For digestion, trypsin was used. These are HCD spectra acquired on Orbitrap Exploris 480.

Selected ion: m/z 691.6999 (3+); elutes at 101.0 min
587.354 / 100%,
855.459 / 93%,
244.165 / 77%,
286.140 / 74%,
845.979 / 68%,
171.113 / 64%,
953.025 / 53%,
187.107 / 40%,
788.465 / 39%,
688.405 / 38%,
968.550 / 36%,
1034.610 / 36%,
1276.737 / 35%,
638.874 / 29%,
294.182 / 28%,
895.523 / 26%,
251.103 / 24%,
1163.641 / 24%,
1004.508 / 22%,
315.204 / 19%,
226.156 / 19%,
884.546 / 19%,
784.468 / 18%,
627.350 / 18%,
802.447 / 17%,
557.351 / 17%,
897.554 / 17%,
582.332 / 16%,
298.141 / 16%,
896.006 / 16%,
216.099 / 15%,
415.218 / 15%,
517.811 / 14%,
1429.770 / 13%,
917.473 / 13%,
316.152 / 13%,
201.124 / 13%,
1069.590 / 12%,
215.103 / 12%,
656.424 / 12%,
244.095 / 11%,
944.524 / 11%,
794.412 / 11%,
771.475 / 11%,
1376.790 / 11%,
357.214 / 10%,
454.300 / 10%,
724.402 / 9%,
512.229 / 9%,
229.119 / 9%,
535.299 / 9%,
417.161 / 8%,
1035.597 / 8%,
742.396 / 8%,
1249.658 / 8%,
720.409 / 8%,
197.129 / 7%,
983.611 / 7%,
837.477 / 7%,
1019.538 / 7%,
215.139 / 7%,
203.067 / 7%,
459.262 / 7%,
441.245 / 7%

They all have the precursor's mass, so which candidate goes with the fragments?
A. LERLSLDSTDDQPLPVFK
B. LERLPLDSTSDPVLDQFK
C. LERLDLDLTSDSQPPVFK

C (LERLDLDLTSDSQPPVFK).

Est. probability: 0.99
Ions assigned: y2 294.18; y3++ 197.13; y5 587.35; y7 802.45; y8 917.47; y9 1004.51; b5 627.35; b7 855.46; b8 968.55; b9 1069.59; b9++ 535.30; a2 215.14